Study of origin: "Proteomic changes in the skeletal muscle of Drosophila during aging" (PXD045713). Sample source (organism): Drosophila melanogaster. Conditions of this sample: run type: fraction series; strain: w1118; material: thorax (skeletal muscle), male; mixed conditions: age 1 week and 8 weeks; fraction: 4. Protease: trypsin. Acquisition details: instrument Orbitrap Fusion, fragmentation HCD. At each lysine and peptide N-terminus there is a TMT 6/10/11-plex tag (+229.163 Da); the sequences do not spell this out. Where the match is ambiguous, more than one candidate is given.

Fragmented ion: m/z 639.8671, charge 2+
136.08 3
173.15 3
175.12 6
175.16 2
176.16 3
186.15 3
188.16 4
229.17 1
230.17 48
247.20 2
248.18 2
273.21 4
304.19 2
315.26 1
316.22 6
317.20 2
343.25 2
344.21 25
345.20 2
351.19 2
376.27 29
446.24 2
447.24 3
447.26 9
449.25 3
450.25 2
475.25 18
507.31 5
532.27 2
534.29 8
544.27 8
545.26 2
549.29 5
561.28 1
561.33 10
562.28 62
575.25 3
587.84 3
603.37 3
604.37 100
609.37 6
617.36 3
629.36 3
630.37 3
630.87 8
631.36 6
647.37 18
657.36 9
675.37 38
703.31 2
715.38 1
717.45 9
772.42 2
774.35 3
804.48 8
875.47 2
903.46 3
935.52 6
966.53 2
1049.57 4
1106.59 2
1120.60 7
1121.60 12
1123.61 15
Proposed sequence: NMSIPMK
Probability correct: 99%
Modified residues: only the fixed ones
Molecular formula: C50[13C]8H101N11[15N]2O14S2
Mass error: -3.5 ppm
Matched intensity: 75%
Protein match: Protein still life, isoform SIF type 1 (sif, P91621)
Organism: Drosophila melanogaster
Order not shown by the fragments: none
Matched peaks:
m/z 376.27: y1
m/z 507.31: y2
m/z 604.37: y3
m/z 717.45: y4
m/z 804.48: y5
m/z 935.52: y6
m/z 344.21: b1
m/z 475.25: b2
m/z 562.28: b3
m/z 675.37: b4
m/z 772.42: b5
m/z 903.46: b6
m/z 544.27: b3-H2O
m/z 545.26: b3-NH3
m/z 657.36: b4-H2O
m/z 316.22: a1
m/z 447.26: a2
m/z 534.29: a3
m/z 647.37: a4
m/z 875.47: a6
m/z 630.87: precursor-H2O++
m/z 631.36: precursor-NH3++
m/z 230.17: cleaved tag